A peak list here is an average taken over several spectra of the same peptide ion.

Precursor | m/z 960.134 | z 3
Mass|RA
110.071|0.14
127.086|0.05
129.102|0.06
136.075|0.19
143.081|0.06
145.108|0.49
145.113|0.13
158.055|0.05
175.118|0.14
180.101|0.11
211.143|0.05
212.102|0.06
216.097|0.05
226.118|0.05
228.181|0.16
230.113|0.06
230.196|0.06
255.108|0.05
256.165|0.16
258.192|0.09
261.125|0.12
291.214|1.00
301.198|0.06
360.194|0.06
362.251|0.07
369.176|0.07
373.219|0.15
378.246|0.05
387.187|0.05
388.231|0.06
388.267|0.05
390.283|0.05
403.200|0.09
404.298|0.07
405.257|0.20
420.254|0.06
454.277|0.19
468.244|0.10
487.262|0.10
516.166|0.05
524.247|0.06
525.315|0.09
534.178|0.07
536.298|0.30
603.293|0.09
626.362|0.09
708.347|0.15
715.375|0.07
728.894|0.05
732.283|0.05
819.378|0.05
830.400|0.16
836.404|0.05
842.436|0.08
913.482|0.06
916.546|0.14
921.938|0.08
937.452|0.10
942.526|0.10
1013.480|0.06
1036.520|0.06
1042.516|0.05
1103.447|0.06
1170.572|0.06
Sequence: [+144.1021]-LDNDLDSYFK[+144.1021]NNDVTQGDMNK[+144.1021]
Assignment confidence: 99%
Molecular formula: C114[13C]9H192N31[15N]3O43S
Calculated monoisotopic mass: 2877.3816 Da
Backbone bonds with an ion: 12 of 20
Peaks accounted for: 136.075 is immonium Y | 145.108 is cleaved tag | 212.102 is int TQ-H2O | 230.113 is int TQ | 230.196 is a1 | 258.192 is b1 | 291.214 is y1 | 373.219 is b2 | 388.231 is y2-NH3 | 405.257 is y2 | 487.262 is b3 | 536.298 is y3 | 708.347 is y5 | 715.375 is b5 | 819.378 is y6-NH3 | 830.400 is b6 | 836.404 is y6 | 921.938 is b13++ | 937.452 is y7 | 1013.480 is b15-NH3++ | 1036.520 is y8

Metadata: The specimen is from Plasmodium falciparum. Dissociation method: HCD.